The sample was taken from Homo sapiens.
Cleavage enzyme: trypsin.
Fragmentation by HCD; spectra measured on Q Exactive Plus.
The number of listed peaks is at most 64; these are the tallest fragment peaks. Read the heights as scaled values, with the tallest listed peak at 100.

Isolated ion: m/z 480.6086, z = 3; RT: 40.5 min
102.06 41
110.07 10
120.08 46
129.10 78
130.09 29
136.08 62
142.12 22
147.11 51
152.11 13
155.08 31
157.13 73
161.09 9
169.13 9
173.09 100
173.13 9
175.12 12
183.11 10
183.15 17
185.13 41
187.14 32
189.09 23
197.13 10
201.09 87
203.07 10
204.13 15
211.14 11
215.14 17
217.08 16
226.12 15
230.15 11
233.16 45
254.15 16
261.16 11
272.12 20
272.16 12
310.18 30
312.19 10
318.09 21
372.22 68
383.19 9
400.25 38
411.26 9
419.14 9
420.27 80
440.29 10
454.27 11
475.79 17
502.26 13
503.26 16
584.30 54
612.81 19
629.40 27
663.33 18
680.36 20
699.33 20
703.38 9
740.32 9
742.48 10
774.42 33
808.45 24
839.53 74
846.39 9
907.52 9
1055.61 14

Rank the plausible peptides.
AEALSEPLTKPVGK (99%)

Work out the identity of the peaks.
- 102.06: immonium E
- 129.10: y1-18
- 130.09: y1-17
- 147.11: y1
- 152.11: y3^2+
- 173.09: a2
- 201.09: b2
- 204.13: y2
- 254.15: internal PVG
- 272.12: b3
- 272.16: internal ALS
- 312.19: internal PLT
- 400.25: y4
- 411.26: y8-18^2+
- 420.27: y8^2+
- 440.29: internal PLTK
- 475.79: y9-18^2+
- 629.40: y6
- 742.48: y7
- 839.53: y8
- 1055.61: y10

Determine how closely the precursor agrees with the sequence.
The m/z calculates to 480.6083, so the error is +0.6 ppm.